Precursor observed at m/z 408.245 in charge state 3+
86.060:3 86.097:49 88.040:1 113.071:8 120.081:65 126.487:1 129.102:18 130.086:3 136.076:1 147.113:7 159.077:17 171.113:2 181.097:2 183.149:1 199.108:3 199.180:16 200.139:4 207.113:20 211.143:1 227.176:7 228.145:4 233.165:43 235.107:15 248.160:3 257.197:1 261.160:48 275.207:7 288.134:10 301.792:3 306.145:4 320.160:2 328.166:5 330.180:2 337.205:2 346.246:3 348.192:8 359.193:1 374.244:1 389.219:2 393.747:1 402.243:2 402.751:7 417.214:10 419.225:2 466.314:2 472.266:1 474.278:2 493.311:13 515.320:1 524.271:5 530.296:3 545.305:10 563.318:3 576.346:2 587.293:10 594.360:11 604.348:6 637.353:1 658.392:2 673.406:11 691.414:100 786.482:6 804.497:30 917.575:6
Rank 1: ASFILPTFAKK (0.99)
PTMs: none | Chemical formula: C60H95N13O14 | Theoretical neutral mass: 1221.7121 Da | Cleavages seen: 10 of 10 | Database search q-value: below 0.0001 | From protein: PABS domain-containing protein (SMACR_06606, A0A8S8ZQ55) | Taxon: Sordaria macrospora | Order taken from the database: none
Assigned peaks:
86.060 3 unassigned
86.097 49 immonium L/I
88.040 1 unassigned
113.071 8 unassigned
120.081 65 immonium F
126.487 1 unassigned
129.102 18 y1-18
130.086 3 y1-17
136.076 1 unassigned
147.113 7 y1
159.077 17 b2
171.113 2 internal PT-28
181.097 2 internal PT-18
183.149 1 internal LP-28
199.108 3 internal PT
199.180 16 internal IL-28
200.139 4 internal AK
207.113 20 internal SF-28
211.143 1 internal LP
227.176 7 internal IL
228.145 4 unassigned
233.165 43 internal FI-28
235.107 15 internal SF
248.160 3 unassigned
257.197 1 y2-18
261.160 48 internal FI
275.207 7 y2
288.134 10 b3-18
301.792 3 unassigned
306.145 4 b3
320.160 2 internal TFA
328.166 5 unassigned
330.180 2 internal SFI-18
337.205 2 y6-18(2+)
346.246 3 y3
348.192 8 internal SFI
359.193 1 unassigned
374.244 1 internal FIL
389.219 2 unassigned
393.747 1 y7-18(2+)
402.243 2 prec-18(3+)
402.751 7 y7(2+)
417.214 10 internal PTFA
419.225 2 b4
466.314 2 unassigned
472.266 1 unassigned
474.278 2 unassigned
493.311 13 y4
515.320 1 unassigned
524.271 5 unassigned
530.296 3 b10-17(2+)
545.305 10 internal PTFAK
563.318 3 unassigned
576.346 2 y10(2+)
587.293 10 unassigned
594.360 11 y5
604.348 6 unassigned
637.353 1 unassigned
658.392 2 unassigned
673.406 11 y6-18
691.414 100 y6
786.482 6 y7-18
804.497 30 y7
917.575 6 y8
Apparently also in the isolation window: RAPFDLFETK, charge 3, m/z 408.55; its peaks: b2 228.145, y2 248.160, b4 472.266, y4 524.271, b5 587.293, y5 637.353

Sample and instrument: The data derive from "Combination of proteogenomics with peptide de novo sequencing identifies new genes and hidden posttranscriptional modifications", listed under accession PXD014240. Taxonomy: Sordaria macrospora. Conditions of this sample: strain: R19027 (wild type); genotype: wild type; genome: PRJNA391581; material: mycelium; time: 7 days; medium: BMM liquid medium; method: trypsin digestion, pH 8. The protein sample was treated with trypsin for digestion.